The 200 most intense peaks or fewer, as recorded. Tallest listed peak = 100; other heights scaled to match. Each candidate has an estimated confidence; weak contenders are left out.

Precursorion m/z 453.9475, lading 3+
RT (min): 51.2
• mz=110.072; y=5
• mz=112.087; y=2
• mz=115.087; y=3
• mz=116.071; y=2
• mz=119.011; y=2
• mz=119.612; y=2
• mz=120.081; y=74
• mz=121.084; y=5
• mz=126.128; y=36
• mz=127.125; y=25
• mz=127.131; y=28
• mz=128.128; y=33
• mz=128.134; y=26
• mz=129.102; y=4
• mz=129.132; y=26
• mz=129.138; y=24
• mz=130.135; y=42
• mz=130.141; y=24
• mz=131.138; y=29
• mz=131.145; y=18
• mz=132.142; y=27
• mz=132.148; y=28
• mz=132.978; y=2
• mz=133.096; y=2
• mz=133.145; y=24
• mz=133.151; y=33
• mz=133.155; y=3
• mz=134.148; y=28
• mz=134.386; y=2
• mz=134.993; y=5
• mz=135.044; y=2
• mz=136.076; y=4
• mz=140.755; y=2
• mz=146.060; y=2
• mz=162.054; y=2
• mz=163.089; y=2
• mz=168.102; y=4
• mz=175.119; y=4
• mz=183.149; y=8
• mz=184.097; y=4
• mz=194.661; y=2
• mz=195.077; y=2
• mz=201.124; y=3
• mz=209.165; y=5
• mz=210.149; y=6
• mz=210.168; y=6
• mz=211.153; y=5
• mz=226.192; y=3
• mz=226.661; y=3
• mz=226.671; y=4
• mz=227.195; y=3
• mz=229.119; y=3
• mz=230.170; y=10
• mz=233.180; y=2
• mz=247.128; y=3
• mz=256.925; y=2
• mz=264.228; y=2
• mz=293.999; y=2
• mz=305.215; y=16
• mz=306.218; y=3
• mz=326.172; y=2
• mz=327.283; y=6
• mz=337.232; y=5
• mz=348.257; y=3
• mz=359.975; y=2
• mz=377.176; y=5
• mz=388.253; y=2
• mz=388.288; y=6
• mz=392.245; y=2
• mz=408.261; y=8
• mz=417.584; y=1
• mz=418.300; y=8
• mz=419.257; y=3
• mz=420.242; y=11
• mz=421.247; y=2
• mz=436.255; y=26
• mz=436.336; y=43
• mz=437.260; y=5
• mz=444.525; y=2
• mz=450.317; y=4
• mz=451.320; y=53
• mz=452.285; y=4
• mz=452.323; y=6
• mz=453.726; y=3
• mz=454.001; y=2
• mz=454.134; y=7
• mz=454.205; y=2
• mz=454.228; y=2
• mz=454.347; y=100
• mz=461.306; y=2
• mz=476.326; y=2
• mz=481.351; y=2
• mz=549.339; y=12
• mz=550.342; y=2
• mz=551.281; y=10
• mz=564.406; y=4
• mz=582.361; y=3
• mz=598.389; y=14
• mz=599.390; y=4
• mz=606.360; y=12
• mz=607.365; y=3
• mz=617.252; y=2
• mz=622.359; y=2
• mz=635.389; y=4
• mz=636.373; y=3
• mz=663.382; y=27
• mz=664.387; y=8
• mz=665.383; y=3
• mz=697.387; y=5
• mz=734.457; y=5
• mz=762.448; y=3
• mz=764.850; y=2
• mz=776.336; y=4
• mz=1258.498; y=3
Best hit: (tmtpro)-MLGGVFK(tmtpro) - very strong
Precursor error: -2.5 ppm
Matched intensity: 65%
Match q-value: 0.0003
Protein's organism: Homo sapiens
Order not shown by the fragments: none
Fragment assignments: 120.081 imm(F); 451.320 y1+; 130.135 tag reporter; 126.128 tag reporter; 133.151 tag reporter; 128.128 tag reporter; 131.138 tag reporter; 132.148 tag reporter; 134.148 tag reporter; 127.131 tag reporter; 132.142 tag reporter; 663.382 b4+; 129.132 tag reporter; 128.134 tag reporter; 436.255 b1+; 127.125 tag reporter; 129.138 tag reporter; 133.145 tag reporter; 130.141 tag reporter; 131.145 tag reporter; 305.215 whole tag; 598.389 y2+; 549.339 b2+; 606.360 b3+; 664.387 b4+ 13C; 408.261 a1+; 452.323 y1+ 13C; 437.260 b1+ 13C; 734.457 a5+; 121.084 imm(F) 13C; 599.390 y2+ 13C; 635.389 a4+; 133.155 tag reporter; 607.365 b3+ 13C; 306.218 whole tag 13C; 762.448 b5+; 550.342 b2+ 13C

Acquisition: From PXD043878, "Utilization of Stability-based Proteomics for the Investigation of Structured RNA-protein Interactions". Taxonomy: Homo sapiens. Sample conditions: strain: LNCaP; material: nuclear lysate. The digesting enzyme was trypsin. Fragment spectra were generated by HCD and measured on Orbitrap Exploris 480.